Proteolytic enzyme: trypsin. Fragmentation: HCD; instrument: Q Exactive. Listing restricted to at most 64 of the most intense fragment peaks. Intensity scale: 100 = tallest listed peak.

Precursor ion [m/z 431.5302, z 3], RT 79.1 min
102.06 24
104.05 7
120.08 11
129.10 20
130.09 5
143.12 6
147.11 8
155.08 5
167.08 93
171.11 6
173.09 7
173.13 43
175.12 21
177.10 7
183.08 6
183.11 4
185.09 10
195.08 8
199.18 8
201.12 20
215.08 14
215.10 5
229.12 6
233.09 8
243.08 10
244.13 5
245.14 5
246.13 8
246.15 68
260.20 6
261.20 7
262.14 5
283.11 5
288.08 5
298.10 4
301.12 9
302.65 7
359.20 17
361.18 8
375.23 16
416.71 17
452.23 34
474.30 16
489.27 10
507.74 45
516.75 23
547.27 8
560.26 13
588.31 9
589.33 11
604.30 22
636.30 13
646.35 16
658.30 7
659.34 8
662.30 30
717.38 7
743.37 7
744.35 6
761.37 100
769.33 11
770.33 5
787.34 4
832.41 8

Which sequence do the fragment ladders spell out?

The precursor ion at m/z 431.5302 carries charge 3+, so its neutral mass is 1291.569 Da.

y ions in order from the C-terminus, measured from water plus a proton (19.018):
y1 175.12: +156.10 = R
y2 246.15: +71.03 = A
y3 361.18: +115.03 = D
y4 489.27: +128.09 = K
y5 604.30: +115.03 = D
y6 717.38: +113.08 = L/I
y7 832.41: +115.03 = D
The last y ion falls 460.17 short of MH+, which corresponds to an unresolved gap

The steps fix [460.17 Da]DLDKDAR, where a mass stands for residues that they leave open. Any L could be I.

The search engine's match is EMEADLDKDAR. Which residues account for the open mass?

460.17 = EMEA (calculated 460.163)
The whole peptide comes to 1291.571 Da, against 1291.569 measured.

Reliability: 0.99
Peak labels:
246.15,y2
507.74,y9-H2O^2
452.23,y8^2
102.06,a1
516.75,y9^2
604.30,y5
175.12,y1
416.71,y7^2
359.20,y6^2
489.27,y4
243.08,b2-H2O
361.18,y3
832.41,y7
233.09,a2
717.38,y6
302.65,y5^2
104.05,imm(M)
245.14,y4^2